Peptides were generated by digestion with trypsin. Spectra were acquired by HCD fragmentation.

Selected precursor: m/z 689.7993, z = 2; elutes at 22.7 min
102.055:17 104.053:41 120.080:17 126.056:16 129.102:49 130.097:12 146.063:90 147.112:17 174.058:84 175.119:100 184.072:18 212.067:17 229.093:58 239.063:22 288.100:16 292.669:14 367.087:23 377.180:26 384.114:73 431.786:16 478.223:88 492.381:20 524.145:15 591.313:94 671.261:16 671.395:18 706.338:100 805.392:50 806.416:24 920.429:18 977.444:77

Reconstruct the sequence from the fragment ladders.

The precursor, m/z 689.7993 with charge state 2+, has neutral mass 1377.584 Da.

With water plus a proton (19.018) as the starting point, the y ladder from the C-terminus reads:
y1 175.119: +156.101 = R
y3 377.180: +202.061 = a gap that may be A + M, or D + S (this step gives no order)
y4 478.223: +101.043 = T
y5 591.313: +113.090 = L/I
y6 706.338: +115.025 = D
y7 805.392: +99.054 = V
y8 920.429: +115.037 = D
y9 977.444: +57.015 = G
Beyond the last y ion, up to the whole peptide (MH+): 401.15 = an open gap

With a proton (1.007) as the starting point, the b ladder from the N-terminus reads:
b1 174.058: +173.051 = M with the terminal +42.01
b2 288.100: +114.042 = N

Across the two ladders, b 288.100 to the complement of y 977.444: 114.05 = N

Partial sequence: (+42.01)-MNNGDVDLT[gap 202.061]R. Leu and Ile weigh the same, so both are written L.

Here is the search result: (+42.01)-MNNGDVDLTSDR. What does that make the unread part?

SD weighs 202.059, for the gap of 202.061.
Calculated mass 1377.583 Da; observed 1377.584 Da.

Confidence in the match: secure
Ions assigned: imm M = 104.053, a1+ = 146.063, b1+ = 174.058, y1+ = 175.119, int(NN) = 229.093, b2+ = 288.100, y3+ = 377.180, y4+ = 478.223, y5+ = 591.313, y6+ = 706.338, y7+ = 805.392, y8+ = 920.429, y9+ = 977.444